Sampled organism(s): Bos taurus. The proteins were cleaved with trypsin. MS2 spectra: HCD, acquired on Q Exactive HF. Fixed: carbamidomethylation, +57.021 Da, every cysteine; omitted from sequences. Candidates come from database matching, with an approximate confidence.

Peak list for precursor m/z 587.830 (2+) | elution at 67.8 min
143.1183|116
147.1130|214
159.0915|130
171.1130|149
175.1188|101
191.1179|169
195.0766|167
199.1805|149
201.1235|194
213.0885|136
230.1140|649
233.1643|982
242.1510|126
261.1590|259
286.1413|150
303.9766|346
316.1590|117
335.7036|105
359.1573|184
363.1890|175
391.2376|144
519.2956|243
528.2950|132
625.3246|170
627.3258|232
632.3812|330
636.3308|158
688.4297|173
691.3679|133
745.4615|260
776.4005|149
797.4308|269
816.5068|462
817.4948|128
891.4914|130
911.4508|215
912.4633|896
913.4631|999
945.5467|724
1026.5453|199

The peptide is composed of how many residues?
It contains 10 residues.

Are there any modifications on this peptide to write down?
None to report.

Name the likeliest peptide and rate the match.
TQEAIIQIMK
How sure: 99%
Alternatives: none close

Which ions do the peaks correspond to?
147.1130 (y1) | 391.2376 (y3) | 519.2956 (y4) | 632.3812 (y5) | 745.4615 (y6) | 816.5068 (y7) | 945.5467 (y8) | 230.1140 (b2) | 359.1573 (b3) | 528.2950 (y9-H2O++) | 213.0885 (b2-NH3)

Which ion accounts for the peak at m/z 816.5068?
The ion y7 gives the peak at m/z 816.5068; it corresponds to the last 7 residues (AIIQIMK), charge 1+.

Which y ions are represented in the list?
y1, y3, y4, y5, y6, y7 and y8.

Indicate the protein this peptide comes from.
Cullin-5 (CUL5, A0A3Q1MXH0), residues 731 to 740.